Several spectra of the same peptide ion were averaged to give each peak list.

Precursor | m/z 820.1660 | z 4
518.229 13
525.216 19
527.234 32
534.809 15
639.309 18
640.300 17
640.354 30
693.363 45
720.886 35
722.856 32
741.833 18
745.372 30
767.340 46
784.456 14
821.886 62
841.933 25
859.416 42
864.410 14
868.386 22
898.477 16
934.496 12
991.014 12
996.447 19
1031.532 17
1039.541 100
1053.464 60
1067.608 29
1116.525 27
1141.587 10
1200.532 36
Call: HAGVC[Carbamidomethyl]LETQGFPNAINQPEFPSVVVRPGEK
How sure: 90%
Modifications: carbamidomethylation on C5 | Bonds covered: 12 of 29 | Order not shown by the fragments: H1-C5, L6-E7, N13-A14, N16-Q17, P18-F20, P21-V23, V24-K30
Explained peaks: 518.229 b_10-H2O²⁺, 525.216 b_5, 527.234 b_10²⁺, 693.363 y_19³⁺, 720.886 y_13²⁺, 741.833 b_14²⁺, 767.340 b_7, 784.456 y_7, 841.933 y_15²⁺, 868.386 b_8, 898.477 y_16²⁺, 991.014 y_18²⁺, 996.447 b_9, 1039.541 y_19²⁺, 1053.464 b_10, 1067.608 y_10, 1141.587 y_21²⁺, 1200.532 b_11

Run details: Organism(s): Zea mays. Fragmentation by CID.